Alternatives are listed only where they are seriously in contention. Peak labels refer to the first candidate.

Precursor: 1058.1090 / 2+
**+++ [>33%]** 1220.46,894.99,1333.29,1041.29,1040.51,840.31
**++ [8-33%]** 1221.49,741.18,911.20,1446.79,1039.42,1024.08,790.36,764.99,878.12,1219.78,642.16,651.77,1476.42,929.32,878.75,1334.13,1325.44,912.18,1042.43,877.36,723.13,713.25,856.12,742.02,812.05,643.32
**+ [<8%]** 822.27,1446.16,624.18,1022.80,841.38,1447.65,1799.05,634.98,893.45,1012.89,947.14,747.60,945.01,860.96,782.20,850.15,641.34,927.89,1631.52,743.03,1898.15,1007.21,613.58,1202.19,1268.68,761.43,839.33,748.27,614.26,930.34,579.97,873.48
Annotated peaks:
1220.46 y12
1333.29 y13
1041.29 b10-NH3
1040.51 b10-H2O or y11-NH3
1221.49 y12 iso1
1446.79 y14
790.36 y8
878.12 b9-NH3
1334.13 y13 iso1
1325.44 b13
1042.43 b10-NH3 iso1
877.36 b9-H2O
1447.65 y14 iso1
782.20 b8
641.34 a7
579.97 b6-H2O
873.48 y17++
Candidate: IGQANNALLYPGLGFGIVVAK
Match confidence: probable
Calculated monoisotopic mass: 2114.1888 Da | Precursor mass error: +6.9 ppm | Protein's organism: Trichococcus patagoniensis | Order not shown by the fragments: I1-A4, N5-A7, Y10-L13, G14-K21

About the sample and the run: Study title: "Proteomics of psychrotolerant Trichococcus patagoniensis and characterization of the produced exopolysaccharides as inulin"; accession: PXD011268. The biological source of the sample is Trichococcus patagoniensis. Recorded for this sample: strain: DSM 18806T; material: cells; treatment: growth at 0 °C; extract: French press lysate, in-gel tryptic digest; fraction: gel slice b. Protease used: trypsin. These are CID spectra acquired on LTQ Orbitrap. Fragment tolerance: 0.5 m/z.